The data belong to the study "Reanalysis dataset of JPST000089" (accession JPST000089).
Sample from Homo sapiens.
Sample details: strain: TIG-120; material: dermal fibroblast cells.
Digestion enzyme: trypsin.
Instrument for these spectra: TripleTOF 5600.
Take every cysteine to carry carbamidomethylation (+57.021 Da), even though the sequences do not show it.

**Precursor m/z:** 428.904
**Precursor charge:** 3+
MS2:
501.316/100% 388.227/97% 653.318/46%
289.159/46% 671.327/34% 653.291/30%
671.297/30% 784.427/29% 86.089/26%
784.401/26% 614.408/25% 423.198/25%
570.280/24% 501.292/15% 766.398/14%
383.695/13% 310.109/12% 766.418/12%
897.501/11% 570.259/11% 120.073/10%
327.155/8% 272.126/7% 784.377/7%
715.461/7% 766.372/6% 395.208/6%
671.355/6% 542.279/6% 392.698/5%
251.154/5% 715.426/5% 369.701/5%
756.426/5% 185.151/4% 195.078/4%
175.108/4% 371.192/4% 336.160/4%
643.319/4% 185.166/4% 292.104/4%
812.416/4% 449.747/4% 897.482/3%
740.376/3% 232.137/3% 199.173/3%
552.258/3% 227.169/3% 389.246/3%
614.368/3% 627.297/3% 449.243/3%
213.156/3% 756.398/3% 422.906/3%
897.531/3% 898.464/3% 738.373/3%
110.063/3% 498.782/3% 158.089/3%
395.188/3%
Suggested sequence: HGDIFTILVGGR
Est. probability: 0.99
Modified residues: none
Calculated mass: 1283.6986 Da
Explained intensity: 55%
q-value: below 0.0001
Protein match: Prostacyclin synthase (PTGIS, Q16647)
Species: Homo sapiens
Precursor neutral mass: 1283.690 Da
Identified fragments: 232.137 [y2], 289.159 [y3], 388.227 [y4], 501.316 [y5], 614.408 [y6], 310.109 [b3], 423.198 [b4], 570.259 [b5], 671.327 [b6], 336.160 [b6++], 784.401 [b7], 392.698 [b7++], 897.482 [b8], 449.243 [b8++], 498.782 [b9++], 292.104 [b3-H2O], 552.258 [b5-H2O], 327.155 [b6-H2O++], 766.398 [b7-H2O], 383.695 [b7-H2O++], 643.319 [a6], 756.398 [a7], 422.906 [precursor-H2O+++]